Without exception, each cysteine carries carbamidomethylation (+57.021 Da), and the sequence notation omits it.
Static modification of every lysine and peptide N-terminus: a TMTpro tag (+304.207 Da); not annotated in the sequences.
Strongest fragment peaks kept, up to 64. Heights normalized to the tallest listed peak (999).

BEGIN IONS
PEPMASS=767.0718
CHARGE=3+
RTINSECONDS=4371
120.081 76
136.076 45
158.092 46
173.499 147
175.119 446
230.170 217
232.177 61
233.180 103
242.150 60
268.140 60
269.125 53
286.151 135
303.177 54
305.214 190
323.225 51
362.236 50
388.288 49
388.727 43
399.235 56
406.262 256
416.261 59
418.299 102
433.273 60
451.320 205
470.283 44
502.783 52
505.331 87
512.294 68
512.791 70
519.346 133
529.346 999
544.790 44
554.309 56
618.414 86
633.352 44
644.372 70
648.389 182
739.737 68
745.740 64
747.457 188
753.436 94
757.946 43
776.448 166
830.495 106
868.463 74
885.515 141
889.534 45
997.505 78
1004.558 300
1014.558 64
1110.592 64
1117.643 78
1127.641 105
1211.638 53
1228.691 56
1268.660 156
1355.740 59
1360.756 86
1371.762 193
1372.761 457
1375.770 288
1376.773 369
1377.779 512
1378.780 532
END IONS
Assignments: y1 at 175.119 | y4 at 512.294 | y6 at 753.436 | y7 at 868.463 | y8 at 997.505 | y9 at 1110.592 | y10 at 1211.638 | y11 at 1268.660 | b1 at 418.299 | b2 at 505.331 | b3 at 618.414 | b4 at 747.457 | b7(2+) at 544.790 | y1-17 at 158.092 | b5-64 at 830.495 | parent-64(3+) at 745.740 | cleaved tag at 305.214
Assignment: ISIEM(ox)HGTLEDQLSHLR
How sure: 0.99
Mods: oxidation on M5; Formula: C92[13C]7H164N26[15N]2O32S; Theoretical neutral mass: 2298.1963 Da; Intensity explained: 22%; Cleavages seen: 12 of 16; Protein: Alpha-actinin-1 (Actn1, Q9Z1P2); Position in protein: 656-672; Organism: Rattus norvegicus; Precursor neutral mass: 2298.194 Da

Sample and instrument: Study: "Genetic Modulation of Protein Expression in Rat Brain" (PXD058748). The specimen is from Rattus norvegicus. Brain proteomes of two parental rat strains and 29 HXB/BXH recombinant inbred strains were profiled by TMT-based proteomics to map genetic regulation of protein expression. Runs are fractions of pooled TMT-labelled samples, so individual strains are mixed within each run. Whole brain lysed in urea, Lys-C and trypsin digestion, 11-plex or 16-plex TMT labelling, offline basic reversed-phase fractionation, acidic LC-MS/MS on Orbitrap Fusion. Conditions of this sample: material: whole brain. The protease here was trypsin. Note that the data were acquired on Orbitrap Fusion with HCD fragmentation.